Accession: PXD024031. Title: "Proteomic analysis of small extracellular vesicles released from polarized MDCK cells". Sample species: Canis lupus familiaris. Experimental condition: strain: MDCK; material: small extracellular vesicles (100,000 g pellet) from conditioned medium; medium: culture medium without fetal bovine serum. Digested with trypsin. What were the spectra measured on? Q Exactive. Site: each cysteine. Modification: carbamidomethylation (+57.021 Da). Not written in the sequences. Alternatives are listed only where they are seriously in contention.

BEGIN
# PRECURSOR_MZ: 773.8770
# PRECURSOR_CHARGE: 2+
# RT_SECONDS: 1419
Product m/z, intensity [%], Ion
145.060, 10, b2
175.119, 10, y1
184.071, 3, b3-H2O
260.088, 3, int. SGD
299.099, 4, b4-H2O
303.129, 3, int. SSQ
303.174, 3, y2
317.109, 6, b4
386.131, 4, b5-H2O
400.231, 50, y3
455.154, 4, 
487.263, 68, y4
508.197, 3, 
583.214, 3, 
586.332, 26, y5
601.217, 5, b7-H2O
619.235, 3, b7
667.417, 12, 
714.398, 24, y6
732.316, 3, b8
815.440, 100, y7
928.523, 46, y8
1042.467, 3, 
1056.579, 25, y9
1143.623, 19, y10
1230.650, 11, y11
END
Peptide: GSGDSSQITQVSPQR - 99%
PTMs: none
Elemental formula: C61H103N21O26
Calculated mass: 1545.7383 Da
Error: +0.7 ppm
Cleavages seen: 12 of 14
Stretches of unproven order: G1-S2, G3-D4